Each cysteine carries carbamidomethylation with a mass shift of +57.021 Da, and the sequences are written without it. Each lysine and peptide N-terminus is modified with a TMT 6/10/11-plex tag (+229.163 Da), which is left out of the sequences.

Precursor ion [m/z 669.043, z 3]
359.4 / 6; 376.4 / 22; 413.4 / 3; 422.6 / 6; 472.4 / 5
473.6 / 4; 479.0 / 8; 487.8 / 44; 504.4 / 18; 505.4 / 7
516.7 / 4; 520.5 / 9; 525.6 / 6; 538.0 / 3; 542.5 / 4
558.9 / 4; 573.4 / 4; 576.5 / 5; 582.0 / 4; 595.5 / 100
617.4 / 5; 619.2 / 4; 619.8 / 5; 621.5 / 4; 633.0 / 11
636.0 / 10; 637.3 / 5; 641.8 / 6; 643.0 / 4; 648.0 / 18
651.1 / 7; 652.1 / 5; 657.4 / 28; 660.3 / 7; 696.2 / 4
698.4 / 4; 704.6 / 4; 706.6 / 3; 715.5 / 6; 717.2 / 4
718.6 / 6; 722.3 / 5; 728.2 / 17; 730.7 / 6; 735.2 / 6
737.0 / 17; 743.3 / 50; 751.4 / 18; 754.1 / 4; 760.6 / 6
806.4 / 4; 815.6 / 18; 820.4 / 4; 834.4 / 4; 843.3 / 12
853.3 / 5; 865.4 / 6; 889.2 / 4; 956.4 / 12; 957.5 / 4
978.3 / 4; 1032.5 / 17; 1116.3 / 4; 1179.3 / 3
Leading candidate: QALSTLLCEQQQK (confident)
Taxon: Homo sapiens; Order taken from the database: Q1-L3, S4-L6, L7-E9
Ions assigned: {"y1": 376.4, "y2": 504.4, "y4": 760.6, "y7^2": 582.0, "b3": 542.5, "b11^2": 751.4, "y1-NH3": 359.4, "y6-NH3": 1032.5, "b12^2 or y12-H2O^2": 815.6, "y2 iso1": 505.4}

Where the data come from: The sample was sourced from Homo sapiens. Sample details: run type: fraction series; material: hiPSC-derived pancreatic endocrine cells and adult pancreatic islets (mixed in TMT pool); extract: basic pH reversed-phase peptide fraction. The proteins underwent trypsin digestion. Fragment spectra were generated by CID and measured on Orbitrap Fusion. MS2 resolution: low (0.5 m/z tolerance).